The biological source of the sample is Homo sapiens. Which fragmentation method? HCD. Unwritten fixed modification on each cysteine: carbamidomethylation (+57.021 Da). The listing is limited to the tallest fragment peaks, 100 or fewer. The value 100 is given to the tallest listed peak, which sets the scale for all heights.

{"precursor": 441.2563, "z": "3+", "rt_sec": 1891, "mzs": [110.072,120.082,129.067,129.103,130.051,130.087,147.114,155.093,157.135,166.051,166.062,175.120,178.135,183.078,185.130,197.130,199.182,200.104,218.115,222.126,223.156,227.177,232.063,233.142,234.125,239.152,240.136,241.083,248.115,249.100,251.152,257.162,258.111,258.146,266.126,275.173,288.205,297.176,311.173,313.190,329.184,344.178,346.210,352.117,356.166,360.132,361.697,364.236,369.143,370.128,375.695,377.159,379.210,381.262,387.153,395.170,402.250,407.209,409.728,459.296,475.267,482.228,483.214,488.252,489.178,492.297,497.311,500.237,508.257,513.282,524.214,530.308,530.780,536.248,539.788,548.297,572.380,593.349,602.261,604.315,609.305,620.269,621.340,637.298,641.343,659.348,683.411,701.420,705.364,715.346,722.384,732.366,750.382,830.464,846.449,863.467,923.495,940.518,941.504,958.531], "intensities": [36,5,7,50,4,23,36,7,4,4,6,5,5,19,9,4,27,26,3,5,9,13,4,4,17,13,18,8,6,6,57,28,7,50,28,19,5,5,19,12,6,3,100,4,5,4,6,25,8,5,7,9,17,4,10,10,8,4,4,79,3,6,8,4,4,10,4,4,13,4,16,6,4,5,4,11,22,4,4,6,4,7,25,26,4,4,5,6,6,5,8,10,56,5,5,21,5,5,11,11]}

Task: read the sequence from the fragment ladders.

In neutral form, the 3+ precursor at m/z 441.2563 has a mass of 1320.747 Da.

The y series goes from the C-terminus, and its starting value is water plus a proton (19.018):
y1 147.114: +128.096 = K
y2 275.173: +128.059 = Q
y3 346.210: +71.037 = A
y4 459.296: +113.086 = L/I
y5 572.380: +113.084 = L/I
y6 701.420: +129.040 = E
y7 830.464: +129.044 = E
y8 958.531: +128.067 = Q
Whole peptide (MH+) minus the last y ion: 363.22 = a stretch that the mass alone does not identify

Stepping through the b ions from the N-terminus, beginning from a proton (1.007):
b2 227.177: +226.170 = a gap consistent with L/I + L/I
b3 364.236: +137.059 = H
b4 492.297: +128.061 = Q
b5 621.340: +129.043 = E
b6 750.382: +129.042 = E
b7 863.467: +113.085 = L/I

So far the sequence reads [226.170 Da]HQEELLAQK, with masses in place of the unread parts. Mass does not tell L from I, so L stands for either.

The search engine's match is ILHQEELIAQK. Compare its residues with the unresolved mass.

The gap of 226.170 is IL, calculated 226.168.
The peptide's calculated mass is 1320.740 Da.

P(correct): 99%
Assigned peaks: 110.072 immonium H | 129.103 y1-H2O+ | 130.087 y1-NH3+ | 147.114 y1+ | 157.135 IA-CO internal | 185.130 IA internal | 199.182 a2+ | 200.104 AQ internal | 223.156 LH-CO internal | 227.177 b2+ | 251.152 LH internal | 257.162 y2-H2O+ | 258.111 QE internal | 258.146 y2-NH3+ | 266.126 HQ internal | 275.173 y2+ | 311.173 b5++ | 313.190 IAQ internal | 329.184 y3-NH3+ | 346.210 y3+ | 364.236 b3+ | 369.143 QEE-H2O internal | 375.695 b6++ | 377.159 HQE-H2O internal | 379.210 LHQ internal | 387.153 QEE internal | 395.170 HQE internal | 459.296 y4+ | 475.267 b4-NH3+ | 492.297 b4+ | 500.237 QEEL internal | 508.257 LHQE internal | 524.214 HQEE internal | 539.788 y9-NH3++ | 548.297 y9++ | 572.380 y5+ | 604.315 b5-NH3+ | 621.340 b5+ | 683.411 y6-H2O+ | 701.420 y6+ | 722.384 a6+ | 732.366 b6-H2O+ | 750.382 b6+ | 830.464 y7+ | 863.467 b7+ | 940.518 y8-H2O+ | 941.504 y8-NH3+ | 958.531 y8+